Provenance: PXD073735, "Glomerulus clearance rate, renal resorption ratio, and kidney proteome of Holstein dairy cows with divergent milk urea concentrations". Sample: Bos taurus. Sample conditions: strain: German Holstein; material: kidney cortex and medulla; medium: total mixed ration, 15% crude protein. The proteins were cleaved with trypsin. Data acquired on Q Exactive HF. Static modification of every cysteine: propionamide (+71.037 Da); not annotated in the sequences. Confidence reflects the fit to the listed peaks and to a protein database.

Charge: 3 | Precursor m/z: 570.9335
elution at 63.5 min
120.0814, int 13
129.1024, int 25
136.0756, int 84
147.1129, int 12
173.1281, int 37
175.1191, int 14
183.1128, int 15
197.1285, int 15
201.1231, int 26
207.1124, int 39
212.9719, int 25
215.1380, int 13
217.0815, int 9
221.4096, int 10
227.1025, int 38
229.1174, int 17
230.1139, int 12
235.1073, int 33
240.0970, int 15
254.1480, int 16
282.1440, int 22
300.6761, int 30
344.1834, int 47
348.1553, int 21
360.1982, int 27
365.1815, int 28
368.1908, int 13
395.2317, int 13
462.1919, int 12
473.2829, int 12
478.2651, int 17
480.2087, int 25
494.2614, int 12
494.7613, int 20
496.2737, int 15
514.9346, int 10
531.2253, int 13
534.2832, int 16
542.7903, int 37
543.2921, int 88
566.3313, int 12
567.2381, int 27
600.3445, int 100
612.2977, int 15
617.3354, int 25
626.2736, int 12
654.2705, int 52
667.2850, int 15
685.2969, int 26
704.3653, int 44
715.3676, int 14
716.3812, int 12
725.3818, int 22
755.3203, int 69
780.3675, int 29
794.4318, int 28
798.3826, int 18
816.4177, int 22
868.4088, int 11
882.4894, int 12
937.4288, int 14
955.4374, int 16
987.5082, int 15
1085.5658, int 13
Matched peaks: 147.1129 = y1 +K, 365.1815 = y2 +W(diox), 567.2381 = y4 +SD, 654.2705 = y5 +S, 755.3203 = y6 +T, 868.4088 = y7 +L, 955.4374 = y8 +S, 235.1073 = b2 +YA, 480.2087 = b5 +ASS, 129.1024 = y1-H2O, 348.1553 = y2-NH3, 937.4288 = y8-H2O, 207.1124 = a2, 230.1139 = AAS internal, 136.0756 = imm(Y)
Possible sequences:
1) YAASSYLSLTSSDW(diox)K (prob. 0.90)
PTMs: dioxidation on W14 | Precursor mass error: +0.1 ppm | Matched intensity: 30% | Bonds covered: 9 of 14 | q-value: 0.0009 | Residues whose order the peaks leave open: Y1-A2, A3-S5, Y6-L7, S12-D13